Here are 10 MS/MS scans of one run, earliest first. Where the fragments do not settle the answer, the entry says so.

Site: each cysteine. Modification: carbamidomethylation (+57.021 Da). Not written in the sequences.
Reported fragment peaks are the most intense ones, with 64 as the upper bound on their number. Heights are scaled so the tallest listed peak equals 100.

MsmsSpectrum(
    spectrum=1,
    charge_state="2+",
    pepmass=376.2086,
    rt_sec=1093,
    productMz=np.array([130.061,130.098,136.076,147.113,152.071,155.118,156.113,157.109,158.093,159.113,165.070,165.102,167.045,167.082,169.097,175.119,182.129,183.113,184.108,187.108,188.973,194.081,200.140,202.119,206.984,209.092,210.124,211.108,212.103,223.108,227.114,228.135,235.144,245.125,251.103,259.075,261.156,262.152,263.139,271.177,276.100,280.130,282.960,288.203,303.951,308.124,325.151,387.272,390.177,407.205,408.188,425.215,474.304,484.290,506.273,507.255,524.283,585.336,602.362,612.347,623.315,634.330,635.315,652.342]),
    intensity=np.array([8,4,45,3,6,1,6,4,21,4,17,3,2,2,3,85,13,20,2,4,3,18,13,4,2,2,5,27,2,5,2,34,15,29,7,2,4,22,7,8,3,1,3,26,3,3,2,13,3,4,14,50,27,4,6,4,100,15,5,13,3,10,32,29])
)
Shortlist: unassigned

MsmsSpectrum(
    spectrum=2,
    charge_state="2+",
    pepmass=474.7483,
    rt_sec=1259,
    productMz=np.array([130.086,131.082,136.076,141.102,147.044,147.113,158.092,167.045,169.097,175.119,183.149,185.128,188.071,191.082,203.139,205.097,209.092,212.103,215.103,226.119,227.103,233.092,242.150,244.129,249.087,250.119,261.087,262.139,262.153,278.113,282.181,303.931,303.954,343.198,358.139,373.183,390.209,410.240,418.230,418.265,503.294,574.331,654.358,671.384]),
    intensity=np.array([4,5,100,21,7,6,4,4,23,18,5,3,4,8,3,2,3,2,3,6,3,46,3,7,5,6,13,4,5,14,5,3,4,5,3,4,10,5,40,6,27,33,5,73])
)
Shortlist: {"GYGPATQVR": "60%"}
Fragment assignments: Y immonium (136.076), y6 (671.384), y5 (574.331), y4 (503.294), int PA (169.097), int PA-28 (141.102), y1 (175.119), b3 (278.113), a3 (250.119), int GPA (226.119), y6-17 (654.358), y1-17 (158.092)

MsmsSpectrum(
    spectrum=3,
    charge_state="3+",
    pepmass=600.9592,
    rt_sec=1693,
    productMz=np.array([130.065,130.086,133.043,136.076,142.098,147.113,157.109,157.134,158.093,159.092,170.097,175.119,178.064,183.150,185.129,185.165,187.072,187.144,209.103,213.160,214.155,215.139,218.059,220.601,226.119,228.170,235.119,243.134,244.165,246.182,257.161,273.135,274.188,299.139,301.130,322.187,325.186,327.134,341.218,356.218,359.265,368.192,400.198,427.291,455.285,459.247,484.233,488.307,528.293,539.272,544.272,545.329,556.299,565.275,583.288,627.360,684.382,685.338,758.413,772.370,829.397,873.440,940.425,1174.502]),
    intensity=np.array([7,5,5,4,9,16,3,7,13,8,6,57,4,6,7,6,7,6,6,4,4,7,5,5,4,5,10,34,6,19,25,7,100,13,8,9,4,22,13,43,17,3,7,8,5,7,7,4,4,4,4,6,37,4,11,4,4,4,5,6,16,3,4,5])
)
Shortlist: {"KVNWVGCQGSEPHFR": "99%"}
PTMs: only the fixed ones; Mass error: +1.8 ppm; Bond coverage: 11 of 14; Protein: Sulfhydryl oxidase (QSOX1, A0A9L0S1K0)
Fragment assignments: y1 (175.119), y4 (556.299), y7 (829.397), y1-17 (158.093), y2 (322.187), W immonium (159.092), y3 (459.247), int VNW (400.198), y6 (772.370), C(cam) immonium (133.043), b2 (228.170), y10 (1174.502), y4-17 (539.272), y8-17 (940.425), b4 (528.293), b5 (627.360), y5 (685.338), b3-17 (325.186), b6 (684.382), y1-18 (157.109)

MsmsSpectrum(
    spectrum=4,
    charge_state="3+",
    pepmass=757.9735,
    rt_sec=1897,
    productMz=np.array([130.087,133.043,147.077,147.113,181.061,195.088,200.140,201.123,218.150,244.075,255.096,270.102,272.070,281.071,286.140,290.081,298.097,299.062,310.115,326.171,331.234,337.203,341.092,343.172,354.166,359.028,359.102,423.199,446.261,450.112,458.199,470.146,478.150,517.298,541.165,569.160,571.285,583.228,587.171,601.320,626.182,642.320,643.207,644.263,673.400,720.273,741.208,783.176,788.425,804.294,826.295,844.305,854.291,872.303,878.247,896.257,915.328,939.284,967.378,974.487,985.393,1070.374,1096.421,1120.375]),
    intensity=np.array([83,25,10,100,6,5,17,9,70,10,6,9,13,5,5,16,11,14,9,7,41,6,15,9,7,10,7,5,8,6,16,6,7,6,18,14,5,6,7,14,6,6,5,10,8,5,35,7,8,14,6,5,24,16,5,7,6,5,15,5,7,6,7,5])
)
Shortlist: no peptide assigned

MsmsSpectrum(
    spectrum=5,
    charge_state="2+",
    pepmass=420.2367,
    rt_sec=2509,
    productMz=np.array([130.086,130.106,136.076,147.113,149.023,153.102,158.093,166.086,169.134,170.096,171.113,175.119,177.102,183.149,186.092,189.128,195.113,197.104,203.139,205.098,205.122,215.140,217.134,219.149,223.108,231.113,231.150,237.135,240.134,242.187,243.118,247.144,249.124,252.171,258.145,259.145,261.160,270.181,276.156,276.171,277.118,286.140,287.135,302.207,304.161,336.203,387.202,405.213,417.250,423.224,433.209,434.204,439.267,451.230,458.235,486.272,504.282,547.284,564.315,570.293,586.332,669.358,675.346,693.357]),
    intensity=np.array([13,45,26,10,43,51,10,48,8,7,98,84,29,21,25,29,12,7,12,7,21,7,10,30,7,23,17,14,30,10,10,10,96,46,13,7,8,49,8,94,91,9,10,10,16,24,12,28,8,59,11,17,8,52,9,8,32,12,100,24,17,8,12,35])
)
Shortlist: {"FVGFLEK": "40%"}
Fragment assignments: b5 (564.315), a3 (276.171), b4 (451.230), b6 (693.357), a2 (219.149), b3 (304.161), y2-18 (258.145), y1-17 (130.086), b6-18 (675.346), b2 (247.144), y1 (147.113), int VGFL (417.250), y2 (276.156)

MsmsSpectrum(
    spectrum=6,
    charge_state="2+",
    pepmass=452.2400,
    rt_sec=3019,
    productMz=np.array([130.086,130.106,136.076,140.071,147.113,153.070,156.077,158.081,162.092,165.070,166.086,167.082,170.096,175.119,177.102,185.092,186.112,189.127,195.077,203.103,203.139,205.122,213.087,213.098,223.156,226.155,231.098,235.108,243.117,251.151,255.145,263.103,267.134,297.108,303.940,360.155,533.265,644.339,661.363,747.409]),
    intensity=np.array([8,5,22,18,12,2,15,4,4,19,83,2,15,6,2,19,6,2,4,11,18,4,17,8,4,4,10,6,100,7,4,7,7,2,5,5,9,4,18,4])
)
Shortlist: none found

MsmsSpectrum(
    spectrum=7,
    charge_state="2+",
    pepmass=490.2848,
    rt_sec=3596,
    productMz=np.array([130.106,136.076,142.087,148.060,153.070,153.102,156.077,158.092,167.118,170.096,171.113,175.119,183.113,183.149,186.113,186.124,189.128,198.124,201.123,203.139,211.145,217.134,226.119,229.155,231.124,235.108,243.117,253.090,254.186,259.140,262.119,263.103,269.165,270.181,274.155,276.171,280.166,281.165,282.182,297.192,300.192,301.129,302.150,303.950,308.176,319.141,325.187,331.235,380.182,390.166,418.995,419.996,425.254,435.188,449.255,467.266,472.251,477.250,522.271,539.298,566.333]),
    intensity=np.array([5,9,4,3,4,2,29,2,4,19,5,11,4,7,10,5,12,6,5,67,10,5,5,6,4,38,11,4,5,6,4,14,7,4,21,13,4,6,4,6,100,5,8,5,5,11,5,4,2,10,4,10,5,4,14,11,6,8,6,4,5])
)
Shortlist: unknown

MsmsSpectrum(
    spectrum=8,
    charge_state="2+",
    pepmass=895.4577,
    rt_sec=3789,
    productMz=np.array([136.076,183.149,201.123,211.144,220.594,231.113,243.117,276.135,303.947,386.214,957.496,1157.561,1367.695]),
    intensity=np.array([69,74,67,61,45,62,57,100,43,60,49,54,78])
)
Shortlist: {"GAFFPLAEANWSLPNR": "90%"}
PTMs: none; Mass error: +3.4 ppm; Bond coverage: 5 of 15; Protein: Phospholipid transfer protein (PLTP, F7CR03)
Fragment assignments: b3 (276.135), y12 (1367.695), int PL-28 (183.149), int SL (201.123), int PL (211.144), y3 (386.214), y10 (1157.561), y8 (957.496)

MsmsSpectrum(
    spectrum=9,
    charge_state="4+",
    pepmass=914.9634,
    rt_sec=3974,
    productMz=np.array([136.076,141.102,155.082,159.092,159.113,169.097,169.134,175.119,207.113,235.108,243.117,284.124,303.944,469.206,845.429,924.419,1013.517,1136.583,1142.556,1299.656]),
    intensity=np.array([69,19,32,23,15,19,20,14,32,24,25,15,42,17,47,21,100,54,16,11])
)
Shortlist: {"AYANDKFNPNEQVEGVVVTLVNLEPAPGFSANPR": "60%"}
Fragment assignments: y10 (1013.517), Y immonium (136.076), y8 (845.429), int PG (155.082), a2 (207.113), b2 (235.108), b8 (924.419), int PA-28 (141.102), int PA (169.097), int PNEQ (469.206), y11 (1142.556), y1 (175.119)

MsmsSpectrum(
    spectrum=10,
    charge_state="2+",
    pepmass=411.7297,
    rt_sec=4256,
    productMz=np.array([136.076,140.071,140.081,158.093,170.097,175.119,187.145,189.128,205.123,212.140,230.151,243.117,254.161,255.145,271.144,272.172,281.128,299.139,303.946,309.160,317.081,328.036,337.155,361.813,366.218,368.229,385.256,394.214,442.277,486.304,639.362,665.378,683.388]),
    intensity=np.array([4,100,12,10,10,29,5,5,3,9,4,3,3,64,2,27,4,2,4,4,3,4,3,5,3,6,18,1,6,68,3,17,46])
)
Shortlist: no peptide assigned

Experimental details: Species of origin: Equus caballus. Experimental condition: material: synovial fluid; health: osteochondrosis; extract: ProteoMiner low-abundance protein enrichment, on-bead tryptic digest. Protein digestion was performed with trypsin. Spectra from Q Exactive.